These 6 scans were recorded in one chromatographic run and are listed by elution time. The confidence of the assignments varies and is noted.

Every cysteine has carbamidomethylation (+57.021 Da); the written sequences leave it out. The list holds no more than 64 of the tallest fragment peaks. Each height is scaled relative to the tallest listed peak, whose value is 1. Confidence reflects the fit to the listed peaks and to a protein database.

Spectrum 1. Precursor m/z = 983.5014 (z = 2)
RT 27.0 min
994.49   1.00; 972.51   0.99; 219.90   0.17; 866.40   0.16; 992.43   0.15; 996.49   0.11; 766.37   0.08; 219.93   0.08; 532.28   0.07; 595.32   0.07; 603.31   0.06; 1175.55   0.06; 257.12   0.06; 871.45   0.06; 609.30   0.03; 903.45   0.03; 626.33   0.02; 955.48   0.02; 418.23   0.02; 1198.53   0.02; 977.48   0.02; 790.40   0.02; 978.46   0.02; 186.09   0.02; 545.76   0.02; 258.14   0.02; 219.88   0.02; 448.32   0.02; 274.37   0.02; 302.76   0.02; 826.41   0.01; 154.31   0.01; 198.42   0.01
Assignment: unassigned

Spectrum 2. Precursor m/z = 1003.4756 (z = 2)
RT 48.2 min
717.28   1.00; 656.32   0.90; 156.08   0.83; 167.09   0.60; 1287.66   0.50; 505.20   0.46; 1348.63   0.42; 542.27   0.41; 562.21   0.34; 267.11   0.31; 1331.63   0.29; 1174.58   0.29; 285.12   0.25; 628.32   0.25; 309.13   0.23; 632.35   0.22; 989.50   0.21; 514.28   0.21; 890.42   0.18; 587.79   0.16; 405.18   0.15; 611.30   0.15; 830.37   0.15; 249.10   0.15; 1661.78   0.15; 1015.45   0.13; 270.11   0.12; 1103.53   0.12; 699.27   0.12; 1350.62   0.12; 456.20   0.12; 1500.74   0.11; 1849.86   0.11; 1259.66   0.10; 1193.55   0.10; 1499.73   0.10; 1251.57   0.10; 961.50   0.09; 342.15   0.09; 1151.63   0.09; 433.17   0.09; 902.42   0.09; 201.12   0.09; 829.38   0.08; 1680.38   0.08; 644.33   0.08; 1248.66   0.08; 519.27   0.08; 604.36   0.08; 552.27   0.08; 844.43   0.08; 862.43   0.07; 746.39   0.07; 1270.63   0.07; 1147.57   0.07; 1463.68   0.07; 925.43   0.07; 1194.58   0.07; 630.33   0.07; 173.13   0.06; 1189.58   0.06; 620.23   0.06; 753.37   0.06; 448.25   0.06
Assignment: unknown

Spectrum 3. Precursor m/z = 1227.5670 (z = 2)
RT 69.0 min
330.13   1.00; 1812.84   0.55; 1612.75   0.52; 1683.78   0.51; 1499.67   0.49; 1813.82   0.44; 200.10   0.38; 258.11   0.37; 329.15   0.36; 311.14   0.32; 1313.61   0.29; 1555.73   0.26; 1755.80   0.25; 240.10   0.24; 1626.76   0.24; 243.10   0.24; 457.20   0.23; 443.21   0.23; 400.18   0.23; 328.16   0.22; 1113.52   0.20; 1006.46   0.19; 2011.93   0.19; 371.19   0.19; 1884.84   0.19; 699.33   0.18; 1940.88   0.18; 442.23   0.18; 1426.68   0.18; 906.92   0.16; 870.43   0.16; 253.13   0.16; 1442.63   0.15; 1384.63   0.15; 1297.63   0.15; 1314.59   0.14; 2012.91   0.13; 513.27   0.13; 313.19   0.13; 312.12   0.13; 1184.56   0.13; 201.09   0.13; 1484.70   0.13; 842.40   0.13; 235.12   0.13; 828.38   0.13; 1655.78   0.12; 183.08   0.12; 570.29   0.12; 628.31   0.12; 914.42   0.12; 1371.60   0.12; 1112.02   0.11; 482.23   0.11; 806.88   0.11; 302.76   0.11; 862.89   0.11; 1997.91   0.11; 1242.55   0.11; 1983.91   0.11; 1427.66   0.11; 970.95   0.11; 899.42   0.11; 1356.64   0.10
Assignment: no confident match

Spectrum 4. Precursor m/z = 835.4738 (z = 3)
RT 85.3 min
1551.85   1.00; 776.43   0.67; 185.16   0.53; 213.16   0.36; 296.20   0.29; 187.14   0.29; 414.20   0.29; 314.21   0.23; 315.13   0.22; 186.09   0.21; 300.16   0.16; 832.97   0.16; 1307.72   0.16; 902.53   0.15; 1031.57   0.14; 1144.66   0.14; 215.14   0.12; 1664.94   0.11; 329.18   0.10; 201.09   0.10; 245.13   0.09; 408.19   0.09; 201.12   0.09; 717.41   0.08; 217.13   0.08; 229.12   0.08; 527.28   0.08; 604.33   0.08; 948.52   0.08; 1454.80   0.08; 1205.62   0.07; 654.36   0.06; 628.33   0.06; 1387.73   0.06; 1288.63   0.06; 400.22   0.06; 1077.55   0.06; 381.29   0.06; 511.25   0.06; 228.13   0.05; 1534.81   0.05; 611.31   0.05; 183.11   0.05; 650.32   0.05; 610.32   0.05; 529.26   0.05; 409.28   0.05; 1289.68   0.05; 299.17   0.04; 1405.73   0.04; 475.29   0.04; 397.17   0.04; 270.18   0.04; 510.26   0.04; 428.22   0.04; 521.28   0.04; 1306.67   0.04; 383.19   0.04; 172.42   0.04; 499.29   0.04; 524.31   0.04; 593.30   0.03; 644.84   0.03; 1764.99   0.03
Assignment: unknown

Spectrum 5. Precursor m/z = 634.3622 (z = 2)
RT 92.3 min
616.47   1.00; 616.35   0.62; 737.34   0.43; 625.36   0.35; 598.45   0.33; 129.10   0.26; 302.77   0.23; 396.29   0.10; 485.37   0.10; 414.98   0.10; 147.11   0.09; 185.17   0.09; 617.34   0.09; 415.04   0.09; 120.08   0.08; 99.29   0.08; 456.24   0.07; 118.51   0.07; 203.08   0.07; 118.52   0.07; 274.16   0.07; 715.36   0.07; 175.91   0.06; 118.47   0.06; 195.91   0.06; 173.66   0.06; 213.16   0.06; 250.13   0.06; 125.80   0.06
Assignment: unknown

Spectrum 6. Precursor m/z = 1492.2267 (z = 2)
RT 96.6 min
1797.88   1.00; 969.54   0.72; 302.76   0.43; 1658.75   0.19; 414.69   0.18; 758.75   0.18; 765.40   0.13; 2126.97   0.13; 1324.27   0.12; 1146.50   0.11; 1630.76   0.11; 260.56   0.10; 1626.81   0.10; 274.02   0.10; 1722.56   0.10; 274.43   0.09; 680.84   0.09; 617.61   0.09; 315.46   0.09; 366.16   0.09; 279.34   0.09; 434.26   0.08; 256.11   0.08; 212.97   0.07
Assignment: unknown

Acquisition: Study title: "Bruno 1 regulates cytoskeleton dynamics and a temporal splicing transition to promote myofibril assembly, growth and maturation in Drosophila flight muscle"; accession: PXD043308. Organism of origin: Drosophila melanogaster. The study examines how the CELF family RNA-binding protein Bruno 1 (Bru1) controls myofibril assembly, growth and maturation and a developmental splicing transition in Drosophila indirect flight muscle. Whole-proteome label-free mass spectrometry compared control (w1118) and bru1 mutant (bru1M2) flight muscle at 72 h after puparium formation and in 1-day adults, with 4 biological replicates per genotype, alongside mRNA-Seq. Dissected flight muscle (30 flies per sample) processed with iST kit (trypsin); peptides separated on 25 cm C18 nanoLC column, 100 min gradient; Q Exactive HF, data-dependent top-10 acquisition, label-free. Sample conditions: material: flight muscle. Proteins were proteolysed with trypsin. Spectra were acquired by HCD fragmentation; the instrument was Q Exactive HF.